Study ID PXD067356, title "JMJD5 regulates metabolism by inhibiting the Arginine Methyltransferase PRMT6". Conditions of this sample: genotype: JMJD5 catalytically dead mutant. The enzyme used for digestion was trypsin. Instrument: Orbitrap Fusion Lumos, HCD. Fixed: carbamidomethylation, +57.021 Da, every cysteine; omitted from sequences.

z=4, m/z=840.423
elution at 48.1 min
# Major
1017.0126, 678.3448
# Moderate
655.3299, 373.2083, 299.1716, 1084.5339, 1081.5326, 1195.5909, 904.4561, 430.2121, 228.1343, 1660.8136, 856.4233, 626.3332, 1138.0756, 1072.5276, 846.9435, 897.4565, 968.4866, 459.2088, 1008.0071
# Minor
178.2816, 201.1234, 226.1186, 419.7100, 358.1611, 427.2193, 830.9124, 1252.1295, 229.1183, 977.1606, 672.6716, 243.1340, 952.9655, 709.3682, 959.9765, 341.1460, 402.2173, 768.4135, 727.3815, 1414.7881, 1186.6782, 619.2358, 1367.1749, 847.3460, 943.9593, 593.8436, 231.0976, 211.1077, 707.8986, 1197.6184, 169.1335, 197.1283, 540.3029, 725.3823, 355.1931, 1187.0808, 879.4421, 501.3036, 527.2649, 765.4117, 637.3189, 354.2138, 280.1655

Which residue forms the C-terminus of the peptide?
Lysine, i.e. K.

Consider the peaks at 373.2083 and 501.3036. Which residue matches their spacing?
The gap comes to 128.0953. The residue that fits is lysine (K), residue mass 128.0950.

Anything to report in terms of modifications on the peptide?
No, nothing to report.

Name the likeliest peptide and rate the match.
VQATPVMELDLEPQDYDLDISRELSKPEK [confident, 99%]

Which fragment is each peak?
y17 2+ 1017.0126
y17 3+ 678.3448
y3 373.2083
b3 299.1716
b10 1084.5339
y18 2+ 1081.5326
y20 2+ 1195.5909
y15 2+ 904.4561
b2 228.1343
b8 856.4233
y19 2+ 1138.0756
y18-H2O 2+ 1072.5276
y14 2+ 846.9435
y16 2+ 968.4866
y17-H2O 2+ 1008.0071
int. IS 201.1234
int. PQ 226.1186
int. ELD 358.1611
y21 2+ 1252.1295
int. LD 229.1183
int. EL 243.1340
b7-H2O 709.3682
y16-NH3 2+ 959.9765
int. PQD 341.1460
b7 727.3815
y12 1414.7881
y10 1186.6782
int. PQDYD 619.2358
y10 2+ 593.8436
b2-NH3 211.1077
y12 2+ 707.8986
b11 1197.6184
int. PV-CO 169.1335
int. PV 197.1283
y20-NH3 2+ 1187.0808
y4 501.3036
y13 2+ 765.4117

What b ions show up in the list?
b2, b3, b7, b8, b10 and b11.

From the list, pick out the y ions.
y3, y4, y10, y12, y13, y14, y15, y16, y17, y18, y19, y20 and y21.

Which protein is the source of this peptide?
Isoform 2 of Pleckstrin homology domain-containing family A member 7 (Plekha7, Q3UIL6-2, Mus musculus), residues 1146 to 1174 (shared; other genes: 1).

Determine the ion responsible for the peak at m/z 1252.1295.
m/z 1252.1295: y21 2+, the last 21 residues (LDLEPQDYDLDISRELSKPEK), charge 2+.